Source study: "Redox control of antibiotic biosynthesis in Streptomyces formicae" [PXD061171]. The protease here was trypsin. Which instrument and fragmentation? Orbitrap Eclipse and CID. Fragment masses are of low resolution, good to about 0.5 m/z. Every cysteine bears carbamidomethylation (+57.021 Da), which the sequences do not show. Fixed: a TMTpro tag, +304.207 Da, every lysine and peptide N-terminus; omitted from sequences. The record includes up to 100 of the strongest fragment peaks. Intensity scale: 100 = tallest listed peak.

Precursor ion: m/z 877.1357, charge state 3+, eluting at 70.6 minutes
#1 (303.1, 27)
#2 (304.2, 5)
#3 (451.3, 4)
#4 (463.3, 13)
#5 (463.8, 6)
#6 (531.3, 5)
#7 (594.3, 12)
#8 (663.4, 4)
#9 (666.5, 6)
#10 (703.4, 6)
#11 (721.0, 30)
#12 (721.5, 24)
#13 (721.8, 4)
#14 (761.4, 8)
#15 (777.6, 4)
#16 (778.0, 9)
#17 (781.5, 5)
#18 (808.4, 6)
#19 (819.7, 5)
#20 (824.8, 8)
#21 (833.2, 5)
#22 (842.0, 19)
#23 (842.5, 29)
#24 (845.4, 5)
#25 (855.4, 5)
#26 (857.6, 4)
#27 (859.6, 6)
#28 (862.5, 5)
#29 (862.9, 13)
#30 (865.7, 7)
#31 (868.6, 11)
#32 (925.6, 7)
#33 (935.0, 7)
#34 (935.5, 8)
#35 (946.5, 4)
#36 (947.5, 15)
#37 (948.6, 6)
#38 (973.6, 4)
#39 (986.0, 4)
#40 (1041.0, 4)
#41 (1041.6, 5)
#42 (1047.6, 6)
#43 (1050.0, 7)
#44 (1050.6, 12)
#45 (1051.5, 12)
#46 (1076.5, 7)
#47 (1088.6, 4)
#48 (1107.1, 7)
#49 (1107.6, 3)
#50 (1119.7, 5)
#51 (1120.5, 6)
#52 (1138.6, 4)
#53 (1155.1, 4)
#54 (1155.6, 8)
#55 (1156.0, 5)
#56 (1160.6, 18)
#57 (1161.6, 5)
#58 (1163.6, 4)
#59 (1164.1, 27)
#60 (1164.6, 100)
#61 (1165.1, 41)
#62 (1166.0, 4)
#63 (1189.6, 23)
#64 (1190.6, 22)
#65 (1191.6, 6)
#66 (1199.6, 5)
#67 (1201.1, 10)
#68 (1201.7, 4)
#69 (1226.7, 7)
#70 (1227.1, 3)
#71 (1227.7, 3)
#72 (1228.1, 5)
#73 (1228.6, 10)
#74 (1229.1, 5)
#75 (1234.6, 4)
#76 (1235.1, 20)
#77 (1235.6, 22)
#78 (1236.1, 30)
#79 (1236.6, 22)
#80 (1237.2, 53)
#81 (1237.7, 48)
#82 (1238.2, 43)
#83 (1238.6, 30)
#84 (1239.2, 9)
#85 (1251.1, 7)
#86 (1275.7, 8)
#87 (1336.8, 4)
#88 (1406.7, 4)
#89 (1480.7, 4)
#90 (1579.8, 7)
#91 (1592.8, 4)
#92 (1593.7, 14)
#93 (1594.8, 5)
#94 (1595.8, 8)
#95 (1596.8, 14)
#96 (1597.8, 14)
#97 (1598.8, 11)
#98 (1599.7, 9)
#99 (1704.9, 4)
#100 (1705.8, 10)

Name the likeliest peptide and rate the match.
STKPTTTDLEWTELDQR, very high

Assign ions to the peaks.
303.1 y2; 531.3 y4; 761.4 y6; 947.5 y7; 1076.5 y8; 1189.6 y9; 703.4 y11²⁺; 1704.9 y14; 1119.7 y16²⁺; 925.6 b3; 463.3 b3²⁺; 721.0 b8²⁺; 777.6 b9²⁺; 842.0 b10²⁺; 935.0 b11²⁺; 1050.0 b13²⁺; 1164.6 b15²⁺; 1228.6 b16²⁺; 948.6 y7 iso1; 1190.6 y9 iso1

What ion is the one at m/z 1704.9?
m/z 1704.9 is assigned as y14, that is, the last 14 residues (PTTTDLEWTELDQR), charge 1+.

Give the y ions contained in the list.
y2, y4, y6, y7, y8, y9, y11, y14 and y16.

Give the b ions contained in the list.
b3, b8, b9, b10, b11, b13, b15 and b16.